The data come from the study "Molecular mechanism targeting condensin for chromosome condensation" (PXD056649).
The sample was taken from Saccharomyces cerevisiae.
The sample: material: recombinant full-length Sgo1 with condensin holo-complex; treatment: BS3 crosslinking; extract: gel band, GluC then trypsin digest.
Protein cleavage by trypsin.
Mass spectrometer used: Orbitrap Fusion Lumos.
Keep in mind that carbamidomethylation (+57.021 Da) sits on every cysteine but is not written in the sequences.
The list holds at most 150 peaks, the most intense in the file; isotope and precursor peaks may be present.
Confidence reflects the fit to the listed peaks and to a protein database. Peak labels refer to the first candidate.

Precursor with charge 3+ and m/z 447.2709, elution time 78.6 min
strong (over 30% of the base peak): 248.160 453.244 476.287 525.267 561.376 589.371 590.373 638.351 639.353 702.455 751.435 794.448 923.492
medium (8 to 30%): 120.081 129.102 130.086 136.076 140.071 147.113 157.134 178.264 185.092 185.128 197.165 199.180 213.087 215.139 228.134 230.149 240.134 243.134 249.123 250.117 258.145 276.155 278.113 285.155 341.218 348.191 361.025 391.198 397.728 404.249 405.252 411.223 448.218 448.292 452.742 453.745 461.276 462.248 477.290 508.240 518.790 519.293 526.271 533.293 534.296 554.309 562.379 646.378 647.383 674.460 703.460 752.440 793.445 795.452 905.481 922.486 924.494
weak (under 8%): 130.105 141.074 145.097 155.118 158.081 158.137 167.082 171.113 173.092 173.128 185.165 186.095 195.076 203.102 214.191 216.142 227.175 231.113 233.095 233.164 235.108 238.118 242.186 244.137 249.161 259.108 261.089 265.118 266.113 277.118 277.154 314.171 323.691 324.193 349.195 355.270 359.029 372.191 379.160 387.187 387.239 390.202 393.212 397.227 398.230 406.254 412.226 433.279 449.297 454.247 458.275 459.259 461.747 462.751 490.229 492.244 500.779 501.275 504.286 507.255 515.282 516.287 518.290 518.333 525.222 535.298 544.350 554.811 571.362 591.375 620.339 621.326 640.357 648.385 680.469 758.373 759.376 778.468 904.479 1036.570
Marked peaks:
mz,ion
638.35,y5+
589.37,b5+
525.27,y4+
476.29,b4+
702.46,b6+
751.44,y6+
590.37,b5+ M+1
248.16,y2+
639.35,y5+ M+1
561.38,a5+
411.22,y3+
129.10,y1-H2O+
348.19,int LYA
526.27,y4+ M+1
147.11,y1+
508.24,y4-NH3+
448.29,a4+
703.46,b6+ M+1
477.29,b4+ M+1
752.44,y6+ M+1
136.08,imm. Y
674.46,a6+
391.20,int INY
461.28,int LYAI
562.38,a5+ M+1
130.09,y1-NH3+
230.15,y2-H2O+
341.22,int IIN
640.36,y5+ M+2
412.23,y3+ M+1
459.26,b4-NH3+
387.24,b3-H2O+
379.16,int NYT
492.24,int INYT
621.33,y5-NH3+
242.19,b2+
214.19,a2+
620.34,y5-H2O+
571.36,b5-H2O+
507.26,y4-H2O+
458.28,b4-H2O+
591.38,b5+ M+2
349.20,int LYA M+1
249.16,y2+ M+1
393.21,y3-H2O+
130.11,y1-H2O+ M+1
449.30,a4+ M+1
Suggested sequence: KLYAIIINYTK [confident]
Modifications: none | Chemical formula: C65H106N14O16 | Calculated mass: 1338.7911 Da | Bonds covered: 8 of 10 | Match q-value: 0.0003 | Source protein: Condensin complex subunit 1 (YCS4, Q06156) | Position in protein: 774-784 | Species: Saccharomyces cerevisiae | Order not shown by the fragments: K1-L2, Y3-A4
Probably mixed in: ETALEFLEKEK [z=3] - y2+ 276.16, y3+ 404.25, y4+ 533.29, y5+ 646.38, y6+ 793.45, y7+ 922.49